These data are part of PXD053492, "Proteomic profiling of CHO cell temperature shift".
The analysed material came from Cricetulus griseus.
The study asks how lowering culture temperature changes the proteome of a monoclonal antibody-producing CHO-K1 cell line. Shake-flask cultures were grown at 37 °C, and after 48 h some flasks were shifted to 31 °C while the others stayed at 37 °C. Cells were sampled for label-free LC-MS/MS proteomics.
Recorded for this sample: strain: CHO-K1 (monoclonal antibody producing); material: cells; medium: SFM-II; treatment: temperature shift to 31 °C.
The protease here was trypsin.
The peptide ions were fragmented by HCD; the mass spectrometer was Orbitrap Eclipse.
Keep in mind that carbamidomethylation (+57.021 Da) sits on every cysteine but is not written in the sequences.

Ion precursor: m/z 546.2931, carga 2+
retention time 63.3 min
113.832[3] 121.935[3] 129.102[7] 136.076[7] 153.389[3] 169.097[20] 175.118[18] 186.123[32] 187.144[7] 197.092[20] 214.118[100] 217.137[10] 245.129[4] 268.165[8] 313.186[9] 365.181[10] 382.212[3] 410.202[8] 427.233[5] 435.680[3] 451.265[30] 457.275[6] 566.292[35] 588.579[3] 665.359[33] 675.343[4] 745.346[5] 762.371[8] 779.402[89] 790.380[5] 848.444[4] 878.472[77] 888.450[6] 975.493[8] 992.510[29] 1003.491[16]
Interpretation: VNVNVDYIR 0.99
Molecular formula: C48H78N14O15
Calculated monoisotopic mass: 1090.5771 Da
Mass error: -5.0 ppm
Neutral mass: 1090.572 Da
Order not shown by the fragments: Y7-I8
Peak assignments:
113.832[3](?) 121.935[3](?) 129.102[7](?) 136.076[7](imm Y) 153.389[3](?) 169.097[20](?) 175.118[18](y1) 186.123[32](a2) 187.144[7](?) 197.092[20](b2-NH3) 214.118[100](b2) 217.137[10](?) 245.129[4](?) 268.165[8](?) 313.186[9](b3) 365.181[10](?) 382.212[3](?) 410.202[8](b4-NH3) 427.233[5](b4) 435.680[3](?) 451.265[30](y3) 457.275[6](?) 566.292[35](y4) 588.579[3](?) 665.359[33](y5) 675.343[4](?) 745.346[5](?) 762.371[8](y6-NH3) 779.402[89](y6) 790.380[5](?) 848.444[4](?) 878.472[77](y7) 888.450[6](?) 975.493[8](y8-NH3) 992.510[29](y8) 1003.491[16](?)